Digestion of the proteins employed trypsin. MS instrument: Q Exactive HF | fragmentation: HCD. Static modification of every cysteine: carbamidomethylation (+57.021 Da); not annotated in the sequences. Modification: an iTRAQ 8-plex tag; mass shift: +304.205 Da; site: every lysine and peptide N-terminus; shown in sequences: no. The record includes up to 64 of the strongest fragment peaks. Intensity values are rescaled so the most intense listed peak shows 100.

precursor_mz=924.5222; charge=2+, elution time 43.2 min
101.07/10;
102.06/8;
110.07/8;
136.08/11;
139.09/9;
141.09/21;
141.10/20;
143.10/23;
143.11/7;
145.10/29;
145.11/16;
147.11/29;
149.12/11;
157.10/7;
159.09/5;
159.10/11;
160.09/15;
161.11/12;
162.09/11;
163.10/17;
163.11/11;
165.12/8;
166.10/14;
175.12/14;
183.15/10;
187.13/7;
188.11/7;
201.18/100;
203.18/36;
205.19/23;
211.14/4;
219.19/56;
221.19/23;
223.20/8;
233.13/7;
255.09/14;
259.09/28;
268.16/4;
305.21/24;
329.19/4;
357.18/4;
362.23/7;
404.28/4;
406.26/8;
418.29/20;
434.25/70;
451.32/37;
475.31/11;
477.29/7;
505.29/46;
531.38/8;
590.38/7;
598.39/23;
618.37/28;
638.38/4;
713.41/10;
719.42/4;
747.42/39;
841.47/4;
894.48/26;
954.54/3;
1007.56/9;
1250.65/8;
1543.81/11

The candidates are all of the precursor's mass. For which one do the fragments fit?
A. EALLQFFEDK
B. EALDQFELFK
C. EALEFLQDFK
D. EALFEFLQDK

Answer: C

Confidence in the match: 99%
Peaks accounted for:
434.25: b1
505.29: b2
747.42: b4
451.32: y1
618.37: b3
894.48: b5
305.21: intact tag
598.39: y2
713.41: y3
101.07: Imm-Q
1007.56: b6
1250.65: b8
406.26: a1
102.06: Imm-E
477.29: a2
590.38: a3
357.18: LQD internal
841.47: y4
719.42: a4